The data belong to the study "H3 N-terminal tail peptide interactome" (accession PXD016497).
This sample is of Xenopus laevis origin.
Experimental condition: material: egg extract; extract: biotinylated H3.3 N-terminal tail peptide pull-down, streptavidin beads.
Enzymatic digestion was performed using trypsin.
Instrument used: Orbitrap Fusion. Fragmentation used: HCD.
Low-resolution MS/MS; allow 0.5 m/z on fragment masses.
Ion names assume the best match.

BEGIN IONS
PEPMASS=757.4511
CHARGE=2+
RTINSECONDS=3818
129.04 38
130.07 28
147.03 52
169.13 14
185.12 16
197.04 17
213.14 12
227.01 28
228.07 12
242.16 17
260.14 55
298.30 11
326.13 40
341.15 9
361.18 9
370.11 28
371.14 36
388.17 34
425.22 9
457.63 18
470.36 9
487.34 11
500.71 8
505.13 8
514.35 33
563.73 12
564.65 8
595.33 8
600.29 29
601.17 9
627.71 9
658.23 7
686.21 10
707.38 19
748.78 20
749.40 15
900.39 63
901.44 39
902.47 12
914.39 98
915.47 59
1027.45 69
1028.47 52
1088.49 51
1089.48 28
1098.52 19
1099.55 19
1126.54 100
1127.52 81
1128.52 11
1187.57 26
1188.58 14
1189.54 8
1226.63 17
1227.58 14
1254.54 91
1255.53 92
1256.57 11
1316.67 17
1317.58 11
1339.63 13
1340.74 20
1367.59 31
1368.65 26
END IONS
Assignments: [(129.04, "y1-H2O+"), (147.03, "y1+"), (185.12, "a2+"), (213.14, "b2+"), (242.16, "y2-H2O+"), (260.14, "y2+"), (370.11, "y3-H2O+"), (371.14, "y3-NH3+"), (388.17, "y3+"), (457.63, "b8++"), (470.36, "b4+ or y8-H2O++"), (487.34, "y4+"), (505.13, "b9-H2O++"), (514.35, "b9++"), (563.73, "b10++"), (600.29, "y5+"), (601.17, "y5+ 13C"), (658.23, "a6+"), (686.21, "b6+"), (914.39, "b8+"), (915.47, "b8+ 13C"), (1027.45, "b9+"), (1028.47, "b9+ 13C"), (1098.52, "a10+"), (1126.54, "b10+"), (1127.52, "b10+ 13C"), (1226.63, "a11+"), (1254.54, "b11+"), (1367.59, "b12+"), (1368.65, "b12+ 13C")]
ID: IVTRSEIDLVQIK
Assignment confidence: 99%
Could also be: n/a
Modifications: none
Calculated monoisotopic mass: 1512.8875 Da
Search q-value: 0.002
Measured neutral mass: 1512.888 Da
Order not shown by the fragments: I1-V2, T3-E6, I7-D8